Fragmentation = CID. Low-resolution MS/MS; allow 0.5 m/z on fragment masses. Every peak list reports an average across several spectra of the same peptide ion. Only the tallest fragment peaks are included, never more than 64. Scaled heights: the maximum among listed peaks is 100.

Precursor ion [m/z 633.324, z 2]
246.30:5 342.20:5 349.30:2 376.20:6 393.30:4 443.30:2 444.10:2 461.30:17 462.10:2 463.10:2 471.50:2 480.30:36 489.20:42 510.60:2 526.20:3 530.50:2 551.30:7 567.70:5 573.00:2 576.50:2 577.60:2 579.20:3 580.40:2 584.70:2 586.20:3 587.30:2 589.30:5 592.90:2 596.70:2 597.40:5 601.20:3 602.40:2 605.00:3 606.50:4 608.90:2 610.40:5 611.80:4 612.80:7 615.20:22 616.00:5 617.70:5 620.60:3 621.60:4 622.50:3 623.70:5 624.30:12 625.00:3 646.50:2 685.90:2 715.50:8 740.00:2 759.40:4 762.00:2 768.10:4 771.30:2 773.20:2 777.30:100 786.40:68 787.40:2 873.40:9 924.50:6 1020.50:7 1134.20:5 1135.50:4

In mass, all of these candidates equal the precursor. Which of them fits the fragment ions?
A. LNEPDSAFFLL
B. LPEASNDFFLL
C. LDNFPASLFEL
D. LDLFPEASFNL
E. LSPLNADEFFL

Option D. Counting the matched b and y ions gives 2 for A, 3 for B, 2 for C, 14 for D and 2 for E.

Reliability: 99%
Peak identities: 246.30 y2+, 342.20 b3+, 376.20 y3-NH3+, 393.30 y3+, 461.30 a4+, 480.30 y4+, 489.20 b4+, 551.30 y5+, 586.20 b5+, 624.30 prec-H2O++, 715.50 b6+, 759.40 y7-H2O+, 777.30 y7+, 786.40 b7+, 787.40 b7+ 13C, 873.40 b8+, 924.50 y8+, 1135.50 y10-NH3+